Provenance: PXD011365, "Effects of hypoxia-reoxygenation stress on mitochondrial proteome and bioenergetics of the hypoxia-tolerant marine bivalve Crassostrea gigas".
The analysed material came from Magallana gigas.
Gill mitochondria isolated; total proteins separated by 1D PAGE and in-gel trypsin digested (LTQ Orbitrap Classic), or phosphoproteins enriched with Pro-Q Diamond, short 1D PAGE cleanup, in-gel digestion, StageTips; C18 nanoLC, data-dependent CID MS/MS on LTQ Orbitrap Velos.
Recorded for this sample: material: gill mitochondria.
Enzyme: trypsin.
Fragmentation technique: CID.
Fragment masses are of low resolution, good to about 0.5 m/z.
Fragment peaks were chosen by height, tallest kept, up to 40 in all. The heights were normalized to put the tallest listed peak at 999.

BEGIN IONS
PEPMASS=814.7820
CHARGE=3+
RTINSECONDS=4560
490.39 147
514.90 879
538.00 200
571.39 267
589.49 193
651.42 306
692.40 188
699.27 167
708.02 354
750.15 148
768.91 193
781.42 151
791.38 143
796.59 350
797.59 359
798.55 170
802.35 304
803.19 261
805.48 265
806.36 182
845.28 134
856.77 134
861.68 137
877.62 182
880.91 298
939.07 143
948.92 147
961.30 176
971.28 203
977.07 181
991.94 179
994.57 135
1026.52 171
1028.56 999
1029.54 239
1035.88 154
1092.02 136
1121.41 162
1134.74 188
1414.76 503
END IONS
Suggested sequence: VTFLDLIQENKLPNDLVESVR - 99%
Modified residues: none | Chemical formula: C109H180N28O35 | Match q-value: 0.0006 | Protein: Pyridine nucleotide-disulfide oxidoreductase domain-containing protein 2 (CGI_10004549, K1PXJ8) | Neutral mass: 2441.324 Da | Residues whose order the peaks leave open: V1-T2, F3-L4, D5-L6, Q8-E9, N10-K11, P13-L16, E18-V20
Annotated peaks: 490.39 y4, 514.90 y9++, 571.39 y10++ or y5-H2O, 589.49 y5, 651.42 b11++, 692.40 y12++, 708.02 b12++, 802.35 b7, 877.62 y15++, 977.07 b17++, 991.94 y17++, 1028.56 y9, 1029.54 y9 13C, 1121.41 y19++, 1134.74 b20++, 1414.76 b12